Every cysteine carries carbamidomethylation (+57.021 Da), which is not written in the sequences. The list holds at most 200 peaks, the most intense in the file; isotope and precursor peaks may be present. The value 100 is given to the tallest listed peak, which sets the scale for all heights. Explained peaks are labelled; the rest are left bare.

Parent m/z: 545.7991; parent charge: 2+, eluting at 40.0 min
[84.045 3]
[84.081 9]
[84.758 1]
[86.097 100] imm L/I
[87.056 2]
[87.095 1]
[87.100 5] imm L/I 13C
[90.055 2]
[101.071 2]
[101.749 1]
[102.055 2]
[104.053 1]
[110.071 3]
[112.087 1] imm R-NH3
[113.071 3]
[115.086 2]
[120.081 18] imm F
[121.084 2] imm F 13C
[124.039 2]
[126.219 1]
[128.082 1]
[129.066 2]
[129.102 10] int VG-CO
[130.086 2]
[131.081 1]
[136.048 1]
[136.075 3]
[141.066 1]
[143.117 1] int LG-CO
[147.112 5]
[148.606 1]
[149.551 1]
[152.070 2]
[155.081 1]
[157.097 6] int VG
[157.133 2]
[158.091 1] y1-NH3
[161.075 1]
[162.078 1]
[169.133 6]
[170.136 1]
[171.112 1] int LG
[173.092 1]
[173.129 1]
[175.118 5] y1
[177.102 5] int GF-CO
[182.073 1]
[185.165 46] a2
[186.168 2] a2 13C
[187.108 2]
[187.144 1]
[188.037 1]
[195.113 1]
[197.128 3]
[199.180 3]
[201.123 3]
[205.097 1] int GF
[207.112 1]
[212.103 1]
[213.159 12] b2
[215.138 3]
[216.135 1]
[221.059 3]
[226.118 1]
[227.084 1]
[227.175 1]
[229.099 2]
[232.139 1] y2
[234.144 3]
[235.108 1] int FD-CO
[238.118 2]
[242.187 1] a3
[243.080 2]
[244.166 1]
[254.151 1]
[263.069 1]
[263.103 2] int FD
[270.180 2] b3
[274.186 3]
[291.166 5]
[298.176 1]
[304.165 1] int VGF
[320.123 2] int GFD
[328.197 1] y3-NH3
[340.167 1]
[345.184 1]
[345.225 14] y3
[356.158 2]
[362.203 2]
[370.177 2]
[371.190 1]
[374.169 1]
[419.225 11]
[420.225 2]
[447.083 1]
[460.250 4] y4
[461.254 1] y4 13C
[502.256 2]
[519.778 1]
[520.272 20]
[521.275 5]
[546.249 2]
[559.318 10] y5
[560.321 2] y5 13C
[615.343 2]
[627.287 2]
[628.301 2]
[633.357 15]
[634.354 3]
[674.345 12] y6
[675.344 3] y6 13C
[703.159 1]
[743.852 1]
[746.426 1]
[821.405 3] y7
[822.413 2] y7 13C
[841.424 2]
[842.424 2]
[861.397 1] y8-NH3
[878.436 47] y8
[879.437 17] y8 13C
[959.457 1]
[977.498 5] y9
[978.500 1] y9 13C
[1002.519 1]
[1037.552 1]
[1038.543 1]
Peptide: LVGFDVDLGR
Conf.: 0.99
Calculated mass: 1089.5819 Da
Backbone bonds with an ion: 9 of 9
Taxon: Pseudoramibacter alactolyticus
Neutral mass: 1089.584 Da

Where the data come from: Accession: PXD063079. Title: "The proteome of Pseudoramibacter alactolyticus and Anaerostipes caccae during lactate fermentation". The study's record names Anaerostipes caccae and Pseudoramibacter alactolyticus. Proteomics of the chain-elongating bacteria Pseudoramibacter alactolyticus and Anaerostipes caccae grown on lactate with added acetate. For P. alactolyticus, the effect of leaving out acetate on the soluble proteome was also tested by comparing cultures grown on lactate with and without acetate. The sample: material: cells; time: mid-exponential phase. Digestion protease: trypsin. Acquisition details: instrument Q Exactive, fragmentation HCD.